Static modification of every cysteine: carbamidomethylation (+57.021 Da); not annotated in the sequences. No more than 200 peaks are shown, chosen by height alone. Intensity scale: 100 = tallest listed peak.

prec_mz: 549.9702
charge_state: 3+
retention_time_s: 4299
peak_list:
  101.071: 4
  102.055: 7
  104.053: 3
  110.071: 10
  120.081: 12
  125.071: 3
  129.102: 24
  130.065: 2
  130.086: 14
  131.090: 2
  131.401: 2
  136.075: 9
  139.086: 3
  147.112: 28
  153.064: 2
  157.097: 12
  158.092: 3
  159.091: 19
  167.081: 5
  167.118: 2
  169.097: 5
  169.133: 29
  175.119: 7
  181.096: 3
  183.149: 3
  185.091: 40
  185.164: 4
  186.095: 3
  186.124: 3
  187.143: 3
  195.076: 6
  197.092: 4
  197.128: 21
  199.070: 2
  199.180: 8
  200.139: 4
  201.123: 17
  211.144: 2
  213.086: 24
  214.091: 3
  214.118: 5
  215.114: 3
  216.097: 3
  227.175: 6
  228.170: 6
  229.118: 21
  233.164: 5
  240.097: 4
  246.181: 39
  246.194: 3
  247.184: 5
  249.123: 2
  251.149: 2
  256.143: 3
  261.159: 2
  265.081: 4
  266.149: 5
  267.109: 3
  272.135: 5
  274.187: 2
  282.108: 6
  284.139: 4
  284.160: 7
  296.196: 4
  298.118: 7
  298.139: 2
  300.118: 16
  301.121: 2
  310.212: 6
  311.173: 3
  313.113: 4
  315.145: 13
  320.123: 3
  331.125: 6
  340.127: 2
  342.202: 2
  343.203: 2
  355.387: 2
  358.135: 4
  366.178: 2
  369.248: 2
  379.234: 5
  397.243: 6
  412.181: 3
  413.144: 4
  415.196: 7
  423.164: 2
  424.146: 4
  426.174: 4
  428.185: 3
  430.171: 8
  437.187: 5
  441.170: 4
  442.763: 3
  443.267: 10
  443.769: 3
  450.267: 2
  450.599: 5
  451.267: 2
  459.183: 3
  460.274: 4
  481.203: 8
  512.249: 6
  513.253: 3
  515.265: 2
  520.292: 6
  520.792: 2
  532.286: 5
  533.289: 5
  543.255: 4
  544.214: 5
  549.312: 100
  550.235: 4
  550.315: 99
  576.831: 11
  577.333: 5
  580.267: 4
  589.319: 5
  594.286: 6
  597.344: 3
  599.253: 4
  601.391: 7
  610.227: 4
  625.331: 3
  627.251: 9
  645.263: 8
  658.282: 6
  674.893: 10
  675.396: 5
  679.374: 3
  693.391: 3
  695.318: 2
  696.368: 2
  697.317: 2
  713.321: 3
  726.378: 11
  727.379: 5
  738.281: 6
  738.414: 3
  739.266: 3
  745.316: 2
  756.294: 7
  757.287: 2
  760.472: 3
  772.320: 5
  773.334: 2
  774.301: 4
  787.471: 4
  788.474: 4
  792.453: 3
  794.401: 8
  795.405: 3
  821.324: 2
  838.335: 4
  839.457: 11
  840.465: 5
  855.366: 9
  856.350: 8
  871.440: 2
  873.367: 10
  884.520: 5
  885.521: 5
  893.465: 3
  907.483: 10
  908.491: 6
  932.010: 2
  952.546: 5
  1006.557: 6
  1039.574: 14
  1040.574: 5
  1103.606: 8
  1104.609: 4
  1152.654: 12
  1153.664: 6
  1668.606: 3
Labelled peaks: 147.112 -> y1 | 246.181 -> y2 | 460.274 -> y4 | 589.319 -> y5 | 726.378 -> y6 | 839.457 -> y7 | 952.546 -> y8 | 1039.574 -> y9 | 520.292 -> y9++ | 1152.654 -> y10 | 576.831 -> y10++ | 674.893 -> y12++ | 450.267 -> y12+++ | 213.086 -> b2 | 300.118 -> b3 | 129.102 -> y1-H2O | 130.086 -> y1-NH3 | 228.170 -> y2-H2O | 195.076 -> b2-H2O | 282.108 -> b3-H2O | 185.091 -> a2 | 266.149 -> internal SPV-H2O | 284.160 -> internal SPV | 310.212 -> internal PVL | 366.178 -> internal HEV | 397.243 -> internal SPVL | 451.267 -> internal SILH | 481.203 -> internal HEVD | 102.055 -> Imm-E | 110.071 -> Imm-H | 131.090 -> y1-NH3 isotope | 186.095 -> a2 isotope | 214.091 -> b2 isotope | 247.184 -> y2 isotope | 301.121 -> b3 isotope | 520.792 -> y9++ isotope | 577.333 -> y10++ isotope | 675.396 -> y12++ isotope | 727.379 -> y6 isotope | 840.465 -> y7 isotope | 1040.574 -> y9 isotope | 1153.664 -> y10 isotope
Proposed peptide: DPSPVLSILHEVDVK
ID confidence: 99%
Alternative assignments: nothing close
Mods: none
Monoisotopic mass: 1646.8879 Da
Precursor error: +0.5 ppm
Matched intensity: 32%
Bonds covered: 11 of 14
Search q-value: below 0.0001
Protein: protein-tyrosine-phosphatase (LOC116294928, A0A6P8HSR6)
Residues: 414-428
Neutral mass: 1646.889 Da

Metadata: In terms of species, the sample is from Actinia fragacea. Proteome survey of the sea anemone Actinia fragacea, comparing the venomous nematocyst extract with four tissues (acrorhagi, tentacles, mesenteric filaments, column) and mucus secretion. Nematocysts were isolated from pooled tentacles of specimen batches, and tissues and mucus were dissected from three specimens, to catalogue toxins, antimicrobial peptides and other bioactive proteins. Conditions of this sample: material: nematocysts; extract: SDT buffer protein extract, trypsin digest. Enzyme used for proteolysis: trypsin. Run on Q Exactive HF.